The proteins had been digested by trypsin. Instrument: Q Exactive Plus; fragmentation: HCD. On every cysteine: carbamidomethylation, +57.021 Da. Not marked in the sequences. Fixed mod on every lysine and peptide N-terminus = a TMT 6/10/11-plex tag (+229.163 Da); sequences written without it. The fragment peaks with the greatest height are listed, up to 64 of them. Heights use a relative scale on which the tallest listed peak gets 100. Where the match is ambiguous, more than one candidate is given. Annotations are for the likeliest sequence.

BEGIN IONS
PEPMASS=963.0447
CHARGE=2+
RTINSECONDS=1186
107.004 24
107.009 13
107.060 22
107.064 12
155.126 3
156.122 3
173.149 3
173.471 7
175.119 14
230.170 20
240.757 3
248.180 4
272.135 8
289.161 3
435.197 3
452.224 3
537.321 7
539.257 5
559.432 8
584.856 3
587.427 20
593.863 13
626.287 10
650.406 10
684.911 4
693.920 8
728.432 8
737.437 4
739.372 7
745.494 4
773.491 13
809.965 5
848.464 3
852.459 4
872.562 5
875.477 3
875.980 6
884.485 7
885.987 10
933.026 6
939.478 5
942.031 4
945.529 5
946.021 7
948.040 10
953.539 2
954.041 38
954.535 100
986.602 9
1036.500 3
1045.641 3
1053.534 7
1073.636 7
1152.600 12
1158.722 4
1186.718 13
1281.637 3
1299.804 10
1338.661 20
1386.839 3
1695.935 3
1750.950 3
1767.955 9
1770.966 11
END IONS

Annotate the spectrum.
* 175.119 = y1
* 289.161 = y2
* 452.224 = y3
* 539.257 = y4
* 626.287 = y5
* 739.372 = y6
* 852.459 = y7
* 1053.534 = y9
* 1152.600 = y10
* 1281.637 = y11
* 1338.661 = y12
* 587.427 = b1
* 773.491 = b3
* 872.562 = b4
* 986.602 = b5
* 1073.636 = b6
* 537.321 = b6(2+)
* 1186.718 = b7
* 593.863 = b7(2+)
* 1299.804 = b8
* 650.406 = b8(2+)
* 1386.839 = b9
* 693.920 = b9(2+)
* 737.437 = b10(2+)
* 875.980 = b12(2+)
* 272.135 = y2-17
* 435.197 = y3-17
* 1036.500 = y9-17
* 584.856 = b7-18(2+)
* 684.911 = b9-18(2+)
* 728.432 = b10-18(2+)
* 809.965 = b11-18(2+)
* 559.432 = a1
* 745.494 = a3
* 1045.641 = a6
* 1158.722 = a7
* 954.041 = precursor-18(2+)
* 954.535 = precursor-17(2+)
* 230.170 = whole tag

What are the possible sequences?
KGEVNSIISSYNR - 0.99

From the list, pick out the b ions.
b1, b3, b4, b5, b6, b7, b8, b9, b10 and b12.

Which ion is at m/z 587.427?
The signal at m/z 587.427 corresponds to b1, namely the first residue (K), charge 1+.